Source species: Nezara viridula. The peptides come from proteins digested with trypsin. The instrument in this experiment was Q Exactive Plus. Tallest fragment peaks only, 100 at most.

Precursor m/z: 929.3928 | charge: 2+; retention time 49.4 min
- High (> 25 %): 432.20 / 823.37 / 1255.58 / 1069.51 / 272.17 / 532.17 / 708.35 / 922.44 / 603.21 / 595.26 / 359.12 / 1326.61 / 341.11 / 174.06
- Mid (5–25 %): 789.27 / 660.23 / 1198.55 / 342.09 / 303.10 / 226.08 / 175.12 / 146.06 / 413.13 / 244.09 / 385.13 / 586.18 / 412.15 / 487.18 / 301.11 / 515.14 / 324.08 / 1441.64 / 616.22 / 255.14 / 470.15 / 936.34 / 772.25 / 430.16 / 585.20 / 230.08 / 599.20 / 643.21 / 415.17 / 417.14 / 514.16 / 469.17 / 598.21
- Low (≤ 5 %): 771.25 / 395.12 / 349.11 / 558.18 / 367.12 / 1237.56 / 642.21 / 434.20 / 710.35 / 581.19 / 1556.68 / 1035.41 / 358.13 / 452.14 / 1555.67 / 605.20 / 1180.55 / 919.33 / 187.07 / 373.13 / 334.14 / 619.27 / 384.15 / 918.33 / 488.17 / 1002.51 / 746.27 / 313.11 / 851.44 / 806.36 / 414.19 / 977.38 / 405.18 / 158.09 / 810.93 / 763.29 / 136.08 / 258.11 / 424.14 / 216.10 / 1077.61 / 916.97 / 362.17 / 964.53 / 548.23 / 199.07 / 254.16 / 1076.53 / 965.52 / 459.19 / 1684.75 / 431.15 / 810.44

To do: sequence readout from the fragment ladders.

Precursor m/z = 929.3928, charge = 2+, neutral mass = 1856.771 Da.

y ions read from the C-terminal end; the starting point is water plus a proton (19.018):
y1 175.12: +156.10 = R
y2 272.17: +97.05 = P
y3 432.20: +160.03 = C(+57.02)
y4 595.26: +163.06 = Y
y5 708.35: +113.09 = L/I
y6 823.37: +115.02 = D
y7 922.44: +99.07 = V
y8 1069.51: +147.07 = F
y9 1198.55: +129.04 = E
y10 1255.58: +57.03 = G
y11 1326.61: +71.03 = A
y12 1441.64: +115.03 = D
y13 1555.67: +114.03 = N
Last y ion to whole peptide (MH+): 302.11 = a gap of unknown composition

From a start of one proton (1.007), the b ions read from the N-terminal end:
b1 174.06: +173.05 = M with the terminal +42.01
b2 303.10: +129.04 = E
b3 417.14: +114.04 = N
b4 532.17: +115.03 = D
b5 603.21: +71.04 = A
b6 660.23: +57.02 = G
b7 789.27: +129.04 = E
b8 936.34: +147.07 = F
b9 1035.41: +99.07 = V

Match = [Acetyl]-MENDAGEFVDLYC[Carbamidomethyl]PR, mass (calc.) = 1856.771 Da. Telling L from I takes more than these masses.

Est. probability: 0.99
Fragment annotation: 175.12 is y(1) +R; 272.17 is y(2) +P; 432.20 is y(3) +C[Carbamidomethyl]; 595.26 is y(4) +Y; 708.35 is y(5) +L; 823.37 is y(6) +D; 922.44 is y(7) +V; 1069.51 is y(8) +F; 1198.55 is y(9) +E; 1255.58 is y(10) +G; 1326.61 is y(11) +A; 1441.64 is y(12) +D; 1555.67 is y(13) +N; 174.06 is b(1) +[Acetyl]-M; 303.10 is b(2) +E; 417.14 is b(3) +N; 532.17 is b(4) +D; 603.21 is b(5) +A; 660.23 is b(6) +G; 789.27 is b(7) +E; 936.34 is b(8) +F; 1035.41 is b(9) +V; 158.09 is y(1)-NH3; 254.16 is y(2)-H2O; 255.14 is y(2)-NH3; 414.19 is y(3)-H2O; 415.17 is y(3)-NH3; 1180.55 is y(9)-H2O; 1237.56 is y(10)-H2O; 514.16 is b(4)-H2O; 515.14 is b(4)-NH3; 585.20 is b(5)-H2O; 586.18 is b(5)-NH3; 642.21 is b(6)-H2O; 643.21 is b(6)-NH3; 771.25 is b(7)-H2O; 772.25 is b(7)-NH3; 918.33 is b(8)-H2O; 146.06 is a(1); 187.07 is internal DA; 216.10 is internal EN-CO; 226.08 is internal EN-H2O; 230.08 is internal ND; 244.09 is internal EN; 258.11 is internal AGE; 301.11 is internal NDA; 334.14 is internal GEF; 341.11 is internal END-H2O; 358.13 is internal NDAG; 359.12 is internal END; 362.17 is internal FVD; 373.13 is internal DAGE; 405.18 is internal AGEF; 430.16 is internal ENDA; 136.08 is immonium Y; 1556.68 is y(13) isotope